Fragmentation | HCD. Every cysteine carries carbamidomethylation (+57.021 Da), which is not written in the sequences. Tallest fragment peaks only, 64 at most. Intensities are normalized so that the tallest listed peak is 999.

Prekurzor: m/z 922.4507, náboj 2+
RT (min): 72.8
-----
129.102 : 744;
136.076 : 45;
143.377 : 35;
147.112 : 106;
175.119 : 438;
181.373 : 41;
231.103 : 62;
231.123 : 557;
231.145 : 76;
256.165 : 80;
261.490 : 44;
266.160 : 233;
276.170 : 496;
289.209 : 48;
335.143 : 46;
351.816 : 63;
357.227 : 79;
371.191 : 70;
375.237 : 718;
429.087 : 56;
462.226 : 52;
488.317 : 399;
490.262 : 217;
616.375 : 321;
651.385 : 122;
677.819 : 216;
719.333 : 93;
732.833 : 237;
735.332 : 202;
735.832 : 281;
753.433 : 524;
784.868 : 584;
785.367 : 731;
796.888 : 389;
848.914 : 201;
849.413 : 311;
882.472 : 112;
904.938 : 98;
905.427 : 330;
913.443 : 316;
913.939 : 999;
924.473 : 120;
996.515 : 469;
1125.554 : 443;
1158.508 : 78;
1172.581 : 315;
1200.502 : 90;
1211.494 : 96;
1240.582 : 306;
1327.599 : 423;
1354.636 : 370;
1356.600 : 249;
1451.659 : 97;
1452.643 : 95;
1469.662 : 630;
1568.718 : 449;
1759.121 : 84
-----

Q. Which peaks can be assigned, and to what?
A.
| m/z | ion |
|---|---|
| 175.12 | y1 +R |
| 488.32 | y4 +LSL |
| 616.38 | y5 +Q |
| 753.43 | y6 +H |
| 882.47 | y7 +E |
| 996.52 | y8 +N |
| 1125.55 | y9 +E |
| 1240.58 | y10 +D |
| 1354.64 | y11 +N |
| 677.82 | y11++ |
| 1568.72 | y13 +VD |
| 784.87 | y13++ |
| 848.91 | y14++ +K |
| 276.17 | b2 +FK |
| 375.24 | b3 +V |
| 490.26 | b4 +D |
| 719.33 | b6 +ND |
| 1469.66 | b12 |
| 735.33 | b12++ |
| 357.23 | b3-H2O |
| 1211.49 | b10-NH3 |
| 1451.66 | b12-H2O |
| 1452.64 | b12-NH3 |
| 913.44 | prec-H2O++ |
| 913.94 | prec-NH3++ |
| 735.83 | b12++ isotope |
| 785.37 | y13++ isotope |
| 849.41 | y14++ isotope |

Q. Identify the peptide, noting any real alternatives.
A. FKVDNDENEHQLSLR (prob. 99%)

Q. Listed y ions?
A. y1, y4, y5, y6, y7, y8, y9, y10, y11, y13 and y14.

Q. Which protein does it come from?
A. Nucleophosmin (NPM1, P06748), residues 31 to 45.

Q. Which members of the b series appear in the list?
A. b2, b3, b4, b6 and b12.